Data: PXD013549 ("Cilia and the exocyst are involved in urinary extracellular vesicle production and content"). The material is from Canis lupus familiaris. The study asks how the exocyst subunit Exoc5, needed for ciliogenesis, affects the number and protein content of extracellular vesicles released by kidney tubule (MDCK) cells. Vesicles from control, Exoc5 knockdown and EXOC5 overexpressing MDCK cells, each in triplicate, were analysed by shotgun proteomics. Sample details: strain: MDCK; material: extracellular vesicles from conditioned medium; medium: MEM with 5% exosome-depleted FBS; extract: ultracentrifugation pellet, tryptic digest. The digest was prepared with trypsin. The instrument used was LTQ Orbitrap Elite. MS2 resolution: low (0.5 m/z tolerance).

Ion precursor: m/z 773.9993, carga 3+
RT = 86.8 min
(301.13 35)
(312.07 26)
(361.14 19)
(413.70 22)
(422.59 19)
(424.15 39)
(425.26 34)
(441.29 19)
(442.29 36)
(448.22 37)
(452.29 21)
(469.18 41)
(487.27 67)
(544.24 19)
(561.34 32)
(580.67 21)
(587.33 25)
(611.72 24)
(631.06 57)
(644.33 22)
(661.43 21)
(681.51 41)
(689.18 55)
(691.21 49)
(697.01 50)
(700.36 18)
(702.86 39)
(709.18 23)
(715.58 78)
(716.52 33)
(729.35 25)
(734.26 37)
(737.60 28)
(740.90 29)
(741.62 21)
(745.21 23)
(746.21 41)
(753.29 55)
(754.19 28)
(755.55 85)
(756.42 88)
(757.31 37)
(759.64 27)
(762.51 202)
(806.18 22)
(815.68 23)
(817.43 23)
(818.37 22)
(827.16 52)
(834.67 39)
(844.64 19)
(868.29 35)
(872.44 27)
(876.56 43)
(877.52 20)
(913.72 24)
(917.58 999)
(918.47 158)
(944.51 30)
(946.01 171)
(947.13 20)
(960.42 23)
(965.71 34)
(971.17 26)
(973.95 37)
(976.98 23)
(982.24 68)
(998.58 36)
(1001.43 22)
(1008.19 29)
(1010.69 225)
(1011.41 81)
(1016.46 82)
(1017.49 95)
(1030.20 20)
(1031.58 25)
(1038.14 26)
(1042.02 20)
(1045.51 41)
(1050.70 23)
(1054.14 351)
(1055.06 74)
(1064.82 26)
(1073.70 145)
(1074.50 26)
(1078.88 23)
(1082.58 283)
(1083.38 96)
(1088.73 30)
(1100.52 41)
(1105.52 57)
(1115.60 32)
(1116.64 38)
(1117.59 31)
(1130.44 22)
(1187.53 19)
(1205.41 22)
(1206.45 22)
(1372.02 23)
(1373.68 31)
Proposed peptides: {"[+57.0215]-VGSGEPC[+57.0215]C[+57.0215]DWVGDEGAGHFVK": 0.80, "another sequence or form": 0.20}
Peak labels: 301.13 = b3, 487.27 = b5, 587.33 = y5, 715.58 = y7, 716.52 = y7 M+1, 917.58 = y16++, 1010.69 = y18++, 1016.46 = y10, 1054.14 = y19++, 1073.70 = y20-H2O++, 1082.58 = y20++, 1115.60 = y11, 1205.41 = b10